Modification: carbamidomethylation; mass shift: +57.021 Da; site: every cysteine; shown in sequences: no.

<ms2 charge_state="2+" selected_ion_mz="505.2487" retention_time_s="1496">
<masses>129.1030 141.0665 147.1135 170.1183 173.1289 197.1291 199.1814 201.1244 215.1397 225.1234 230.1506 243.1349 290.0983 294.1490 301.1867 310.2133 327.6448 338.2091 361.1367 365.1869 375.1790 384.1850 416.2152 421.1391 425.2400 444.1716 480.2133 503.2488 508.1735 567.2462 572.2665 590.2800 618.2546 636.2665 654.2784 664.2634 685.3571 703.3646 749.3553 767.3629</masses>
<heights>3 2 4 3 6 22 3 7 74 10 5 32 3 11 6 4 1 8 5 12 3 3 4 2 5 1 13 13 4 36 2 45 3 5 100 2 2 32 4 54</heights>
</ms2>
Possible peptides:
1. ELLSSDAM(ox)K: 99%
Modifications: oxidation on M8; Formula: C41H72N10O17S; Error: +3.1 ppm; Cleavages seen: 7 of 8; Precursor neutral mass: 1008.483 Da
Fragment matches:
y1	147.1135
y2	294.1490
y3	365.1869
y4	480.2133
y5	567.2462
y6	654.2784
y6++	327.6448
y7	767.3629
y7++	384.1850
b2	243.1349
y1-H2O	129.1030
y2-CH4SO	230.1506
y3-CH4SO	301.1867
y4-CH4SO	416.2152
y5-CH4SO	503.2488
y6-CH4SO	590.2800
y6-H2O	636.2665
y7-CH4SO	703.3646
y7-H2O	749.3553
y7-H2O++	375.1790
b2-H2O	225.1234
b3-H2O	338.2091
b4-H2O	425.2400
a2	215.1397
internal LS-CO	173.1289
internal LS	201.1244
internal SSD	290.0983
internal SSDA	361.1367
internal SDAM(ox)	421.1391

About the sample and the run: Organism(s): Homo sapiens. The protease here was trypsin. The method of fragmentation was HCD.